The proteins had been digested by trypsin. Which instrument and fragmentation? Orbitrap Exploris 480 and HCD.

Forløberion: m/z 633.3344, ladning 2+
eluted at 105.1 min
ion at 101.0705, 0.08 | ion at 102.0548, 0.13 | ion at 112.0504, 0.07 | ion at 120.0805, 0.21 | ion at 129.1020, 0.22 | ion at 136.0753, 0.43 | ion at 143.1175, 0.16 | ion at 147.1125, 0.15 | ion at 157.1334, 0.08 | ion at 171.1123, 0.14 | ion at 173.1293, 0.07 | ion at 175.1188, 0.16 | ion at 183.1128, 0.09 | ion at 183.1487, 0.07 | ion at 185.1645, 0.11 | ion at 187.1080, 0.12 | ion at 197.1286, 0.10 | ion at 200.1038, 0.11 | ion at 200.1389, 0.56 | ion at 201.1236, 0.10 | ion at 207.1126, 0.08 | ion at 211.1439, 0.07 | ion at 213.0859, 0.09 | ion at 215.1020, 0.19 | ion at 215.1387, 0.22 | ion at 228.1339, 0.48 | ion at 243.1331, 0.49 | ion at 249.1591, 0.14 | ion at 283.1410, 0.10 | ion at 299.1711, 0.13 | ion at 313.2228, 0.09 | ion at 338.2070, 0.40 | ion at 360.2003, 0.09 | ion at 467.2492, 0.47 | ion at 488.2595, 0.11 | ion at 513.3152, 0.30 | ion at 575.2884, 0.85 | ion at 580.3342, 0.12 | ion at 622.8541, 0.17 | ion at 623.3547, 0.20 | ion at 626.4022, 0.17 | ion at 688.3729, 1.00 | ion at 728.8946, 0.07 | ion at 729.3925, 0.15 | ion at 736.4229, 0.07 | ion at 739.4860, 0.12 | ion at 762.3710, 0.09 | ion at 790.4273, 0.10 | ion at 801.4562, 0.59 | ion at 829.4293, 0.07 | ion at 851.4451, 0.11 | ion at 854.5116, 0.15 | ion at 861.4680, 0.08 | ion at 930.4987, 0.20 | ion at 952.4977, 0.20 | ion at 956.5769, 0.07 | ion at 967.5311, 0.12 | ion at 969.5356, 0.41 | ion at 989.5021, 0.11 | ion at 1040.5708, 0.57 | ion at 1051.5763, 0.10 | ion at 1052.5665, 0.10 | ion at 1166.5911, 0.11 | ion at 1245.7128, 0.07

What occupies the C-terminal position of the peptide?
The residue is lysine (K).

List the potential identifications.
VDVTDFIESLK (very high, 99%)

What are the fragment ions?
147.1125 is y1, 736.4229 is y6, 851.4451 is y7, 952.4977 is y8, 1166.5911 is y10, 215.1020 is b2, 129.1020 is y1-H2O, 360.2003 is y6-NH3++, 575.2884 is y10-NH3++, 187.1080 is a2, 102.0548 is imm E, 120.0805 is imm F

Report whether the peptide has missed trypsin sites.
The peptide contains none.

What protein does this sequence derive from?
DUF3869 domain-containing protein (EAJ06_10540, A0A4Q5HDQ4, Bacteroides intestinalis), residues 202 to 212; it is shared, with other genes numbering 2.

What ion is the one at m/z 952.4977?
The peak at m/z 952.4977 is y8: the last 8 residues (TDFIESLK), charge 1+.